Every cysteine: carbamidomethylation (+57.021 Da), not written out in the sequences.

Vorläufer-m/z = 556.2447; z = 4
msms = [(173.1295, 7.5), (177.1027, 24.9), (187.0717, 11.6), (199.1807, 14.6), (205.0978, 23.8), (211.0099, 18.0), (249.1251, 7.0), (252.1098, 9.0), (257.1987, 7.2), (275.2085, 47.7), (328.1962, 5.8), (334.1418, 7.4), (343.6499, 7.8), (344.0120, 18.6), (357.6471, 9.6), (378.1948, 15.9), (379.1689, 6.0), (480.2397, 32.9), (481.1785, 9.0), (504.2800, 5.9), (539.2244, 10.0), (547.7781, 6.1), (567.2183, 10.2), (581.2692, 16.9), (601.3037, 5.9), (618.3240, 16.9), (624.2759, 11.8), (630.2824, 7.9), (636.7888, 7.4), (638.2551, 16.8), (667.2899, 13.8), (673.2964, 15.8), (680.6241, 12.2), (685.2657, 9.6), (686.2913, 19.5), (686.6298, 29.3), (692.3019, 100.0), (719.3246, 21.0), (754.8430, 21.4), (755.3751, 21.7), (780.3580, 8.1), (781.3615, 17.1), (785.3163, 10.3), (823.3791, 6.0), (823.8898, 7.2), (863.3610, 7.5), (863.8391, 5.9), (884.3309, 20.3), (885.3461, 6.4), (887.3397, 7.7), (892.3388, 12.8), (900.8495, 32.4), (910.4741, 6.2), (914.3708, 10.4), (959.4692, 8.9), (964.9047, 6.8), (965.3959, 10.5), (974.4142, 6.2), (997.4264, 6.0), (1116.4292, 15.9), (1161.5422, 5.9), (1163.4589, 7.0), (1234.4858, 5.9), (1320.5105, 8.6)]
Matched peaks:
* 275.2085 = y2 +KK
* 504.2800 = y4 +ND
* 618.3240 = y5 +N
* 755.3751 = y6 +H
* 378.1948 = y6^2+
* 959.4692 = y8 +GF
* 480.2397 = y8^2+
* 1161.5422 = y10 +SD
* 581.2692 = y10^2+
* 719.3246 = y12^2+ +FE
* 754.8430 = y13^2+ +A
* 823.3791 = y14^2+ +H
* 630.2824 = y16^3+ +EN
* 673.2964 = y17^3+ +E
* 692.3019 = y18^3+ +G
* 205.0978 = b2 +FG
* 334.1418 = b3 +E
* 357.6471 = b6^2+ +ENH
* 785.3163 = b7 +A
* 1320.5105 = b12
* 257.1987 = y2-18
* 601.3037 = y5-17
* 636.7888 = y11-18^2+
* 914.3708 = b8-18
* 177.1027 = a2
* 187.0717 = int(GE)
* 252.1098 = int(NH)
* 481.1785 = int(HNND)
ID: FGEENHAFESDGFHNNDKK - 99%
Calculated monoisotopic mass: 2220.9461 Da | Precursor error: +1.6 ppm | Share of listed intensity explained: 54% | Backbone bonds with an ion: 13 of 18 | Protein: Bile salt export pump (Abcb11, Q9QY30) | Precursor neutral mass: 2220.950 Da | Order not shown by the fragments: E4-N5, F8-E9, S10-D11, N16-D17

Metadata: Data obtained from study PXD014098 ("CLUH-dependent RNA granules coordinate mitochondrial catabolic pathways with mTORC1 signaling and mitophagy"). Derived from Mus musculus. Conditions of this sample: material: primary hepatocytes; genotype: liver-specific Cluh knockout. Proteins were digested with trypsin. The instrument was Q Exactive, and the fragmentation method was HCD.